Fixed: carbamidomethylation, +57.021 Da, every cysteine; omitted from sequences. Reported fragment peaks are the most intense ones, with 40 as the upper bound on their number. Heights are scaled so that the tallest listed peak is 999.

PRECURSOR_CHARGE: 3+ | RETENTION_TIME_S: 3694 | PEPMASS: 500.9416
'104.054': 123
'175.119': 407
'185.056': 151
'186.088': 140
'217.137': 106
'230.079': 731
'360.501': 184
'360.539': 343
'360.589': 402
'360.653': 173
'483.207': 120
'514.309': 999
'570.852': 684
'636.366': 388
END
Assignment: DNMLANVVEALRR
ID confidence: 90%
Mods: none | Formula: C62H109N21O20S | Precursor mass error: +10.1 ppm | Backbone bonds with an ion: 4 of 12 | Protein: Large ribosomal subunit protein uL16 (rpl10, Q54J69) | Order not fixed by the main ion series: D1-N2, A5-R12
Annotation:
m/z 175.119: y1 +R
m/z 514.309: y9++
m/z 570.852: y10++ +L
m/z 636.366: y11++ +M
m/z 230.079: b2 +DN
m/z 186.088: int AN
m/z 104.054: immonium M

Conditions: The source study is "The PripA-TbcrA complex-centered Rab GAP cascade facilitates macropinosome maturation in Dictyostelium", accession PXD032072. Sample source (organism): Dictyostelium discoideum. Digestion enzyme: trypsin. Note that the data were acquired on Q Exactive with HCD fragmentation.